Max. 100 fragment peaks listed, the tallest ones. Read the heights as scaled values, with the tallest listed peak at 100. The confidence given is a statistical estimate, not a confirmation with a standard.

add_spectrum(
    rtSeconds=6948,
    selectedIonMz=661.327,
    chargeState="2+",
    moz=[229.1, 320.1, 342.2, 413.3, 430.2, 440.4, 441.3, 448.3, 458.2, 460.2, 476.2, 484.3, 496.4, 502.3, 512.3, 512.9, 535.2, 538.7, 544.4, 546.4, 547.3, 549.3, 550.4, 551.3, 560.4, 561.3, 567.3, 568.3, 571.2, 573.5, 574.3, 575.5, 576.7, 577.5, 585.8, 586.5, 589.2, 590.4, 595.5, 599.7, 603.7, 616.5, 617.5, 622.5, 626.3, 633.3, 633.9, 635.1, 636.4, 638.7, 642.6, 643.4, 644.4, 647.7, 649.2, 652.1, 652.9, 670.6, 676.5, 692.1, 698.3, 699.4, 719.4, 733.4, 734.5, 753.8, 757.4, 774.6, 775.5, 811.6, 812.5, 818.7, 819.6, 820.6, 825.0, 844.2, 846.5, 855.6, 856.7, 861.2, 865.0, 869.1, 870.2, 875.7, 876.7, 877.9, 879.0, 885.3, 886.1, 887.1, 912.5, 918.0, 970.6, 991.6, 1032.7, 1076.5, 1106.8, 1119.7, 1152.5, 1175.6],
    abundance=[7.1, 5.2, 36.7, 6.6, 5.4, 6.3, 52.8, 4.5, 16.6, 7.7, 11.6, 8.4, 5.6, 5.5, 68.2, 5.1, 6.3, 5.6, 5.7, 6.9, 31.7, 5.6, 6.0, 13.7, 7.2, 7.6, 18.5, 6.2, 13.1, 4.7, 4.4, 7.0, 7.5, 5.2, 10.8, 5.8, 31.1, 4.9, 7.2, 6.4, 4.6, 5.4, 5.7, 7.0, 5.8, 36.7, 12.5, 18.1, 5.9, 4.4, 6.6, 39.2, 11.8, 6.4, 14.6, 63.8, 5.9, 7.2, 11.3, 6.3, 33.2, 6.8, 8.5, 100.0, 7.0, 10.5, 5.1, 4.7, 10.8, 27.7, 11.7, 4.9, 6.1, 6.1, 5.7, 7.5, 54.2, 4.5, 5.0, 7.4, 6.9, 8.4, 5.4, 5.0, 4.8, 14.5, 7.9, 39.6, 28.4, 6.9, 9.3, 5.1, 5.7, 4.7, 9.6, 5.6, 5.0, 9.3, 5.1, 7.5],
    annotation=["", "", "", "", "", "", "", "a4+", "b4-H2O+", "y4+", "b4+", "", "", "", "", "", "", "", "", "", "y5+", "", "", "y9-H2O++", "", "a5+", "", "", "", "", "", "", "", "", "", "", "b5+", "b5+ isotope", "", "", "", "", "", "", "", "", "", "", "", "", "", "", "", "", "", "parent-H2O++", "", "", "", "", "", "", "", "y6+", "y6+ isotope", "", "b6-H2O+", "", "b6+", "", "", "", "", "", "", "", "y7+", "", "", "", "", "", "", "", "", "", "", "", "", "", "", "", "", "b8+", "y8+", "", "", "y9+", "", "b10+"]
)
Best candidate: SDSWIWSELAK - 0.99
Formula: C61H88N14O19
Theoretical neutral mass: 1320.6350 Da
Explained intensity: 31%
Bonds covered: 8 of 10
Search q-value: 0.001
Source protein: Probable oxidoreductase YyaE (yyaE, P37519)
Position in protein: 450-460
Species: Bacillus subtilis
Precursor neutral mass: 1320.639 Da

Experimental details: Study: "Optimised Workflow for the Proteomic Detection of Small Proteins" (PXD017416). Sample organism: Bacillus subtilis subsp. subtilis str. 168. Recorded for this sample: strain: 168 trp+; material: cells; extract: trypsin digest; method: LTQ Orbitrap Elite, CID. The proteins underwent trypsin digestion. The method of fragmentation was CID. Fragment masses are of low resolution, good to about 0.5 m/z.